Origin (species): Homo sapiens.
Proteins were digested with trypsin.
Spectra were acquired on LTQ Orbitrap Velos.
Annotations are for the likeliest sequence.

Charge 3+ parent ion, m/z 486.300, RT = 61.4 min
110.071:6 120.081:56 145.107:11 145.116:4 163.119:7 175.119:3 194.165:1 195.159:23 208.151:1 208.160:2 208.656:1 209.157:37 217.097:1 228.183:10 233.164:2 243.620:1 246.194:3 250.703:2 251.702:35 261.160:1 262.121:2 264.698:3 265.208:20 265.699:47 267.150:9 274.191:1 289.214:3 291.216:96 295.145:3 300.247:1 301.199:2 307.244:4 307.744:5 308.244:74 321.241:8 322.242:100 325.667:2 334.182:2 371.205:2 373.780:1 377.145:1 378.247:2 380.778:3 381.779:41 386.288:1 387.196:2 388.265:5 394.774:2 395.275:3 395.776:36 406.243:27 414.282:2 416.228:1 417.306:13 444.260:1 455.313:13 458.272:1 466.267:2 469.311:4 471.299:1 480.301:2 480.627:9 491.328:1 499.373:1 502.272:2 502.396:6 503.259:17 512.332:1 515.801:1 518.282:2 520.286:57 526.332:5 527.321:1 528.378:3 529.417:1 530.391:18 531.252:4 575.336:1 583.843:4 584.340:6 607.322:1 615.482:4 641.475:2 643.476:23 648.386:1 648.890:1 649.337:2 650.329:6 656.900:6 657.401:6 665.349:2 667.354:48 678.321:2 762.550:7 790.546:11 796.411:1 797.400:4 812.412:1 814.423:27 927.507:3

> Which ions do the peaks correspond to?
{"291.216": "y1", "406.243": "y2", "520.286": "y3", "667.354": "y4", "334.182": "y4 2+", "814.423": "y5", "927.507": "y6", "417.306": "b1", "209.157": "b1 2+", "530.391": "b2", "265.699": "b2 2+", "643.476": "b3", "322.242": "b3 2+", "790.546": "b4", "395.776": "b4 2+", "469.311": "b5 2+", "526.332": "b6 2+", "583.843": "b7 2+", "274.191": "y1-NH3", "502.272": "y3-H2O", "503.259": "y3-NH3", "649.337": "y4-H2O", "650.329": "y4-NH3", "325.667": "y4-NH3 2+", "796.411": "y5-H2O", "797.400": "y5-NH3", "575.336": "b7-NH3 2+", "502.396": "a2", "615.482": "a3", "762.550": "a4", "480.301": "precursor-H2O 3+", "480.627": "precursor-NH3 3+", "233.164": "int LF-CO", "261.160": "int LF", "262.121": "int FN", "267.150": "int FF-CO", "295.145": "int FF", "377.145": "int FND", "120.081": "Imm-F", "145.107": "tag ion"}

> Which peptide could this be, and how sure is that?
[iTRAQ4plex]-K[iTRAQ4plex]ILFFNDK[iTRAQ4plex] [0.99]

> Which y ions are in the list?
y1, y2, y3, y4, y5 and y6.

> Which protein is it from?
Transcription initiation factor IIE subunit beta (GTF2E2, P29084), residues 199 to 206.

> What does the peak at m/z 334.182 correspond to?
m/z: 334.182 | Ion: y4 2+ | Description: the last 4 residues (FNDK), charge 2+

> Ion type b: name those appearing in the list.
b1, b2, b3, b4, b5, b6 and b7.